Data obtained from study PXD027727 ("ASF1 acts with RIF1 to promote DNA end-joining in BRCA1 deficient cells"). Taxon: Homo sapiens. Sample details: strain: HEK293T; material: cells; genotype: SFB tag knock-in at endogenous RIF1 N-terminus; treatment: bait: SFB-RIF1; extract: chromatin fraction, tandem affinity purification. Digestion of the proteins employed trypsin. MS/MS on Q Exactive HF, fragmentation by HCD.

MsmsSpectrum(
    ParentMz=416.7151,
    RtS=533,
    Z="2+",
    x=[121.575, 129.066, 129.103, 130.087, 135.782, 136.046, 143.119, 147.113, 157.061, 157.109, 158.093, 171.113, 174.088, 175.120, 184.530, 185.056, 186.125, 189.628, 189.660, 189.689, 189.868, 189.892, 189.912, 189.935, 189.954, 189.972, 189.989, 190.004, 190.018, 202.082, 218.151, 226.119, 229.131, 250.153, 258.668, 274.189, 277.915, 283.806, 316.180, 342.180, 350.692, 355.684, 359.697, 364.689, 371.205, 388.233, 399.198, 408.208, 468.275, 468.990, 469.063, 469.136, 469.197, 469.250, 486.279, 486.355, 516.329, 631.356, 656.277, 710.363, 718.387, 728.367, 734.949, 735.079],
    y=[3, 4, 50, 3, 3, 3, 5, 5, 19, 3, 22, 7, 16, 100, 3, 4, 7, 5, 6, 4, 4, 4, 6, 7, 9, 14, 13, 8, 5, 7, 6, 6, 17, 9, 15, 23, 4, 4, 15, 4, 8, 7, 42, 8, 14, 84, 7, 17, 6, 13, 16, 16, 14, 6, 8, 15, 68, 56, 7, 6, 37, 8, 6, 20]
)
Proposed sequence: NSDKNVR, probability 90%
Theoretical neutral mass: 831.4199 Da
Precursor error: -5.1 ppm
Explained intensity: 58%
Bond coverage: 6 of 6
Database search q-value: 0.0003
Species: Homo sapiens
Precursor neutral mass: 831.416 Da
Stretches of unproven order: none
Ions assigned:
157.109 y(1)-H2O
158.093 y(1)-NH3
174.088 a(2)
175.120 y(1)
185.056 b(2)-NH3
202.082 b(2)
250.153 y(4)-NH3^2
258.668 y(4)^2
274.189 y(2)
316.180 y(5)^2
350.692 y(6)-H2O^2
359.697 y(6)^2
371.205 y(3)-NH3
388.233 y(3)
408.208 precursor-NH3^2
516.329 y(4)
631.356 y(5)
718.387 y(6)